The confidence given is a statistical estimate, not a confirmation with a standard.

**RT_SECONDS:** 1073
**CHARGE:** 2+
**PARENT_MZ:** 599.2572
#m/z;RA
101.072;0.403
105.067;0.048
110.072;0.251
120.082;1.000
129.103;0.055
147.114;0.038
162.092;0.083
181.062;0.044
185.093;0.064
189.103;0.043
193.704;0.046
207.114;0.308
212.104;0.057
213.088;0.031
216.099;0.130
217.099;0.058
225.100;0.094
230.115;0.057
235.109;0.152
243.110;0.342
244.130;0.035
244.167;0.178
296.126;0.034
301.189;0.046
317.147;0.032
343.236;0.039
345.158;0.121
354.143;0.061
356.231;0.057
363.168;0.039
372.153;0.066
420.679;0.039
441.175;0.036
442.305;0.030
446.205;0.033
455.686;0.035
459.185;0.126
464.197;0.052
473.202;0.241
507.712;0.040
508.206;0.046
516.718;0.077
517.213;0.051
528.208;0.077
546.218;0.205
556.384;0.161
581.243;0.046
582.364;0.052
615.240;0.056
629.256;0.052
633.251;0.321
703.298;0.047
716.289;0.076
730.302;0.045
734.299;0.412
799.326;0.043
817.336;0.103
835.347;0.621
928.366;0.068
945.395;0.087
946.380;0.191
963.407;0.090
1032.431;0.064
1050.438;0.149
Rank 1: FSQTTSSSQ(deam)HS
Reliability: secure, 99%
Alternatives: none close
Modified residues: deamidation on Q9
Elemental formula: C48H72N14O22
Matched intensity: 80%
Backbone bonds with an ion: 9 of 10
Source protein: Keratin, type II cytoskeletal 2 oral (KRT76, Q01546)
Measured neutral mass: 1196.500 Da
Labelled peaks:
243.110 y2
372.153 y3
459.185 y4
546.218 y5
633.251 y6
734.299 y7
835.347 y8
963.407 y9
1050.438 y10
235.109 b2
363.168 b3
225.100 y2-H2O
354.143 y3-H2O
441.175 y4-H2O
528.208 y5-H2O
615.240 y6-H2O
716.289 y7-H2O
817.336 y8-H2O
945.395 y9-H2O
946.380 y9-NH3
473.202 y9-H2O 2+
1032.431 y10-H2O
516.718 y10-H2O 2+
517.213 y10-NH3 2+
217.099 b2-H2O
345.158 b3-H2O
446.205 b4-H2O
207.114 a2
212.104 int(QT-H2O)
216.099 int(SQ)
230.115 int(QT)
317.147 int(SQT)
101.072 imm(Q)
110.072 imm(H)
120.082 imm(F)

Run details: Sampled organism(s): Homo sapiens. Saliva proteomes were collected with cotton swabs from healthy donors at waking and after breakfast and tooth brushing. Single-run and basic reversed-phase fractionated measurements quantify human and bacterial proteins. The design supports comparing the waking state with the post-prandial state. The sample: material: saliva; clinical group: healthy. Method used for fragmentation: HCD.